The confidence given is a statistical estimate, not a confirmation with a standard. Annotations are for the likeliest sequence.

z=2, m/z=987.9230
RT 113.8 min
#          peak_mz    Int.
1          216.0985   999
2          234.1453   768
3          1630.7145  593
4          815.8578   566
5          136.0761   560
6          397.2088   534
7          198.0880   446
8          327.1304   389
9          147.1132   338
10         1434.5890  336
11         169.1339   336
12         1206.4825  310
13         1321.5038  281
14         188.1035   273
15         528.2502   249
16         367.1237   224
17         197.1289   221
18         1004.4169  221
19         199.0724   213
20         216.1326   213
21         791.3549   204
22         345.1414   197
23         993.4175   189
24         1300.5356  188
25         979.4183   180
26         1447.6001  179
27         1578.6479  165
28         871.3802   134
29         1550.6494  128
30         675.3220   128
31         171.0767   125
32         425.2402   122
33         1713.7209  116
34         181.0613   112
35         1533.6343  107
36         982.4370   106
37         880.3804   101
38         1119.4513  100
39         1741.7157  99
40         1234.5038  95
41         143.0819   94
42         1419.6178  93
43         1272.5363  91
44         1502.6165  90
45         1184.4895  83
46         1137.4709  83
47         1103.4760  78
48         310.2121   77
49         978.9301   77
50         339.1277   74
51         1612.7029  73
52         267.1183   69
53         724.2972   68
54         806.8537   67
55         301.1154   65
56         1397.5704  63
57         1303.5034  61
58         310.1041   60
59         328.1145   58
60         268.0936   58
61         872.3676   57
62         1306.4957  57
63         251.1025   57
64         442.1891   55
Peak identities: 147.1132: y1, 234.1453: y2, 397.2088: y3, 528.2502: y4, 675.3220: y5, 982.4370: y8, 1184.4895: y10, 1321.5038: y11, 1434.5890: y12, 1630.7145: y14, 815.8578: y14^2, 880.3804: y15^2, 216.0985: b2, 345.1414: b3, 442.1891: b4, 791.3549: b7, 993.4175: b9, 1137.4709: b11, 1300.5356: b12, 1447.6001: b13, 1578.6479: b14, 1741.7157: b15, 216.1326: y2-H2O, 1303.5034: y11-H2O, 1612.7029: y14-H2O, 806.8537: y14-H2O^2, 871.3802: y15-H2O^2, 198.0880: b2-H2O, 199.0724: b2-NH3, 327.1304: b3-H2O, 328.1145: b3-NH3, 1119.4513: b11-H2O, 188.1035: a2, 1272.5363: a12, 1550.6494: a14, 1713.7209: a15, 978.9301: parent-H2O^2, 979.4183: parent-NH3^2, 169.1339: internal-PV-CO, 197.1289: internal-PV, 251.1025: internal-LD(na), 310.2121: internal-PVL, 136.0761: imm(Y)
Ranking:
  NTEPVLDSDGSYFMYSK, carrying a sodium ion in place of a proton (+21.982 Da) at an undetermined site (very likely, 90%)
Measured neutral mass: 1973.831 Da

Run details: Cleaved with trypsin. The fragmentation method was HCD, and the measurements were made on Q Exactive HF.